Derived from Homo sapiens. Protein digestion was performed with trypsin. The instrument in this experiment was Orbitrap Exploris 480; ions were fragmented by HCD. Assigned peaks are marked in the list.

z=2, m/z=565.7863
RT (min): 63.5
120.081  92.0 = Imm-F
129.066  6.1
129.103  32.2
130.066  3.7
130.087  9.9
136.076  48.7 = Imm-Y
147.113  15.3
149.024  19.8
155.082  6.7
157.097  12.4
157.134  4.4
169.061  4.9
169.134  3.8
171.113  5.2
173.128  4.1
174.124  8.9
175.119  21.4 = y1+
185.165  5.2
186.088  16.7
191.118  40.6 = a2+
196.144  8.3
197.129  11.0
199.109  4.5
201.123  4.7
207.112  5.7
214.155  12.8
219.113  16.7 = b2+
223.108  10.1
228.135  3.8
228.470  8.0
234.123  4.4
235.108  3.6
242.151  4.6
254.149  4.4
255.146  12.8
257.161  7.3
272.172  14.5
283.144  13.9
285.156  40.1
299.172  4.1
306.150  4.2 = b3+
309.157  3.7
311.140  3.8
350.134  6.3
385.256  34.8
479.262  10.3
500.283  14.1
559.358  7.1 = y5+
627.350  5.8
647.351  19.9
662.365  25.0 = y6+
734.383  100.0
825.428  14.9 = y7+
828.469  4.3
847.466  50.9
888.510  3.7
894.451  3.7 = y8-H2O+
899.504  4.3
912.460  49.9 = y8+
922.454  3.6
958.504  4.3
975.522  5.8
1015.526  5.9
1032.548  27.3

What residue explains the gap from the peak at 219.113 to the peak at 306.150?
The spacing of 87.037 matches serine (S), whose residue mass is 87.032.

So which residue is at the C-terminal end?
Arginine, R.

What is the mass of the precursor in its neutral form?
Using (m/z − 1.00728) × 2, the mass is 1129.558 Da.

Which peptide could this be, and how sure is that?
AFSYCSALIR (very high, 99%)

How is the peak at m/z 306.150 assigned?
The signal at m/z 306.150 is annotated b3+: the first 3 residues (AFS), charge 1+.

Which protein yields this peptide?
Zinc finger protein 184 (ZNF184, Q99676), residues 230 to 239.

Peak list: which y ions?
y1, y5, y6, y7 and y8.

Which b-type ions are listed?
b2 and b3.